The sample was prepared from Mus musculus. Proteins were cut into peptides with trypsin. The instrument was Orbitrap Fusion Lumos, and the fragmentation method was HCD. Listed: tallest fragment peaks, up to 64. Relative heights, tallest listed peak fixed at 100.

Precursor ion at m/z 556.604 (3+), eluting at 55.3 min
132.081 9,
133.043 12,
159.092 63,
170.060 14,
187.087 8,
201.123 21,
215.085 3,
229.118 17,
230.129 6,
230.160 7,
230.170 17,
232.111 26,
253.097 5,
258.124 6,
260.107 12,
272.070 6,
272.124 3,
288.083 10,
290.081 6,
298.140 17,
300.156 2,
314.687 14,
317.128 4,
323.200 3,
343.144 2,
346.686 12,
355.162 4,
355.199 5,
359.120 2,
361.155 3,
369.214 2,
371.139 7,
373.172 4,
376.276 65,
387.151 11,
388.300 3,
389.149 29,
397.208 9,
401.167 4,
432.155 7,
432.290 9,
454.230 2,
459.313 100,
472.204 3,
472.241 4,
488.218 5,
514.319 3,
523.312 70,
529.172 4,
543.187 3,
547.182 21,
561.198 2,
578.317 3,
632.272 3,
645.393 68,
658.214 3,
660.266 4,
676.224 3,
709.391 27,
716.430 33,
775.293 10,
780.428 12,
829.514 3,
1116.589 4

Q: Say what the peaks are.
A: 459.313 y2-64, 523.312 y2, 645.393 y3-64, 376.276 y1, 159.092 immonium W, 716.430 y4-64, 389.149 b3, 709.391 y3, 232.111 int(C[Carbamidomethyl]V-28), 201.123 a2, 230.170 cleaved tag, 229.118 b2, 133.043 immonium C(cam), 260.107 int(C[Carbamidomethyl]V), 346.686 y3-17^2, 780.428 y4, 387.151 int(VGDD), 288.083 int(GDD), 775.293 b7, 371.139 b3-18, 432.155 int(C[Carbamidomethyl]VGD), 290.081 int(EC[Carbamidomethyl]), 272.070 int(EC[Carbamidomethyl]-18), 230.129 int(AW-28), 258.124 int(AW), 355.199 y3^2, 488.218 b4, 1116.589 y8-64, 660.266 b6, 317.128 int(C[Carbamidomethyl]VG), 401.167 int(GDDI), 323.200 y3-64^2, 632.272 a6, 829.514 y5-64, 361.155 a3, 272.124 int(VGD), 300.156 int(DIA)

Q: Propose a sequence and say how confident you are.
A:
1. VEC[Carbamidomethyl]VGDDIAWM[Oxidation]K[TMT6plex] (99%)

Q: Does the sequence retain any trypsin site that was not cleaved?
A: No site was missed.